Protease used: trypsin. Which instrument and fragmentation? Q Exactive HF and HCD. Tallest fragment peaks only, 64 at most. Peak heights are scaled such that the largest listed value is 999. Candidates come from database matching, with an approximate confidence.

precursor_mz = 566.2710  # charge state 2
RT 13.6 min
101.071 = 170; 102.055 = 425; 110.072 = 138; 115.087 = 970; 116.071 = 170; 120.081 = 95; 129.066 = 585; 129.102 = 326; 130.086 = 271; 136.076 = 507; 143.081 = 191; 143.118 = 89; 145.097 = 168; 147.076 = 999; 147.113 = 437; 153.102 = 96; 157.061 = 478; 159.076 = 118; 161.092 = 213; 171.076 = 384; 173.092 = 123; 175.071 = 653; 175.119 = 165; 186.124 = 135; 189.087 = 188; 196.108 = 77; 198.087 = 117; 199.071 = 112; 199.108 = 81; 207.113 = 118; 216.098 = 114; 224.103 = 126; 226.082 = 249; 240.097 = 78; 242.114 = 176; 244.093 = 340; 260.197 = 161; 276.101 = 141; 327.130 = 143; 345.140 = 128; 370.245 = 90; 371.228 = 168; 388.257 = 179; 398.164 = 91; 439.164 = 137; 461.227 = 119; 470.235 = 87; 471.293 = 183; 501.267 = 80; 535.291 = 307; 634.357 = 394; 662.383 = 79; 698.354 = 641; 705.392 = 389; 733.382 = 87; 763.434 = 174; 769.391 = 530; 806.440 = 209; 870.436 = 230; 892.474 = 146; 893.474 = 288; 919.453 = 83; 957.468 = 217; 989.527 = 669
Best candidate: SSSTAYM[Oxidation]QLK, confident
Elemental formula: C47H78N12O18S | Calculated mass: 1130.5278 Da | Error: -0.3 ppm | Intensity explained: 54% | Bond coverage: 8 of 9 | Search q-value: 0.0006 | Neutral mass: 1130.527 Da | Order not fixed by the main ion series: none
Matched peaks:
* 101.071 = immonium Q
* 129.102 = y1-H2O
* 130.086 = y1-NH3
* 136.076 = immonium Y
* 147.076 = a2
* 147.113 = y1
* 157.061 = b2-H2O
* 175.071 = b2
* 244.093 = b3-H2O
* 260.197 = y2
* 345.140 = b4-H2O
* 370.245 = y3-H2O
* 371.228 = y3-NH3
* 388.257 = y3
* 439.164 = int YM[Oxidation]Q
* 470.235 = y8-H2O++
* 471.293 = y4-CH4SO
* 535.291 = y4
* 634.357 = y5-CH4SO
* 698.354 = y5
* 705.392 = y6-CH4SO
* 769.391 = y6
* 806.440 = y7-CH4SO
* 870.436 = y7
* 893.474 = y8-CH4SO
* 957.468 = y8